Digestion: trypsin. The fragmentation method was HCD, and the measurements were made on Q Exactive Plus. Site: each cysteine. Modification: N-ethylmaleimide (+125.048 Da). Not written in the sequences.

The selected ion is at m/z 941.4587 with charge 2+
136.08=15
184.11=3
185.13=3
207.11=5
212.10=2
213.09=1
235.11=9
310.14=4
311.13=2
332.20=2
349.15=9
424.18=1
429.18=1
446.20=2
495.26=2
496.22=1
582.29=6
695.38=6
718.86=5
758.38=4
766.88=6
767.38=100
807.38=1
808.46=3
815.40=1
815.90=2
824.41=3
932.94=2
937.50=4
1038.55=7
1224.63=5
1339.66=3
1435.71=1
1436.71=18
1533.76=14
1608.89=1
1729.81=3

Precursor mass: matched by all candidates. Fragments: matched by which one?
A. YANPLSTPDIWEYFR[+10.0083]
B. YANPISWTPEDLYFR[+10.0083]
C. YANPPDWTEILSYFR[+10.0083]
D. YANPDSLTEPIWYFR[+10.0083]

The peptide is YANPPDWTEILSYFR[+10.0083] (C). The b and y ion matches total 11 for A, 11 for B, 18 for C and 11 for D.

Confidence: near certain
Peak identities: imm Y (136.08); int(NP-CO) (184.11); y1+ (185.13); a2+ (207.11); int(NP) (212.10); int(PD) (213.09); b2+ (235.11); int(PPD) (310.14); y2+ (332.20); b3+ (349.15); int(NPPD) (424.18); b4-NH3+ (429.18); b4+ (446.20); y3+ (495.26); int(PPDW) (496.22); y4+ (582.29); y5+ (695.38); y11++ (718.86); y12-H2O++ (758.38); y12++ (767.38); y6+ (808.46); y13-H2O++ (815.40); y13-NH3++ (815.90); y13++ (824.41); precursor-NH3++ (932.94); y7+ (937.50); y8+ (1038.55); y9+ (1224.63); y10+ (1339.66); y11+ (1436.71); y12+ (1533.76)